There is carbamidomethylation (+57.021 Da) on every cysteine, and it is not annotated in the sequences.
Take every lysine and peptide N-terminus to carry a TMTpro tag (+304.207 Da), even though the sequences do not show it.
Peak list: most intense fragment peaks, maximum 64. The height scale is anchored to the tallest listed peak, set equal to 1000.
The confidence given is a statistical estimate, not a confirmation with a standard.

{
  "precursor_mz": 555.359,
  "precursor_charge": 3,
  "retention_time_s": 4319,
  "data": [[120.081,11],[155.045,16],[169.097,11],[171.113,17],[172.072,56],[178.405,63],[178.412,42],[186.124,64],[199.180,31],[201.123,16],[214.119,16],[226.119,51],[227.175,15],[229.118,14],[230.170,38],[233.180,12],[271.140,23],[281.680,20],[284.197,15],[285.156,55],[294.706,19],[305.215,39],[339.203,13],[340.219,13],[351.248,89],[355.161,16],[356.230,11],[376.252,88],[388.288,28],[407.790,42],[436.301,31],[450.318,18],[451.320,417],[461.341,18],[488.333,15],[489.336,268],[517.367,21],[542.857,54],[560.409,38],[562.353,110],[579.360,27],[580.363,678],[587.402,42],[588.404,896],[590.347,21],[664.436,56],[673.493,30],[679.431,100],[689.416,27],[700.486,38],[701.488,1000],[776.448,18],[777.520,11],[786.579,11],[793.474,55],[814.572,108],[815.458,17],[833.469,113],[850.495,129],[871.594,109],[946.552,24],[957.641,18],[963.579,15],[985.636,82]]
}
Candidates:
1. ALVLIGNVEK | firm, 99%
Modifications: only the fixed ones
Elemental formula: C64[13C]14H136N14[15N]4O20
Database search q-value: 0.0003
Protein: Long-chain-fatty-acid--CoA ligase 5 (ACSL5, Q9ULC5)
Species: Homo sapiens
Neutral mass: 1663.055 Da
Order not fixed by the main ion series: none
Fragment ions:
b4: 701.49
b3: 588.40
y2: 580.36
y1: 451.32
b2: 489.34
y5: 850.50
y5-NH3: 833.47
y2-H2O: 562.35
b6: 871.59
b5: 814.57
y3: 679.43
b1: 376.25
b7: 985.64
NV-CO internal: 186.12
GN internal: 172.07
IGN internal: 285.16
y4: 793.47
intact tag: 305.22
a3: 560.41
LI-CO internal: 199.18
a4: 673.49
y8-H2O++: 579.36
y6-NH3: 946.55
GNV internal: 271.14
y2-H2O++: 281.68
y4-NH3: 776.45
a7: 957.64
a2: 461.34
IG internal: 171.11
VE-CO internal: 201.12
NV internal: 214.12
LI internal: 227.18
LIG internal: 284.20
y6: 963.58
VE internal: 229.12
y3++: 340.22
a5: 786.58

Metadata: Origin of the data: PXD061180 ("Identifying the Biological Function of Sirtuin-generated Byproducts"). Origin (species): Homo sapiens. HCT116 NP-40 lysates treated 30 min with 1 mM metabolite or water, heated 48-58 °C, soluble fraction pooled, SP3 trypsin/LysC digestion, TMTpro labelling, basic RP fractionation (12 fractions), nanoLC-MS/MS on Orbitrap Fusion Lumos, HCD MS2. Conditions of this sample: strain: HCT116; material: cell lysate; extract: soluble fraction after 48-58 °C heat gradient; multiplexed treatments: water control, O-acetyl-ADP-ribose, ADP-ribose, nicotinamide, NAD, AMP (1 mM each). Proteins were digested with trypsin. Fragment spectra were generated by HCD and measured on Orbitrap Fusion Lumos.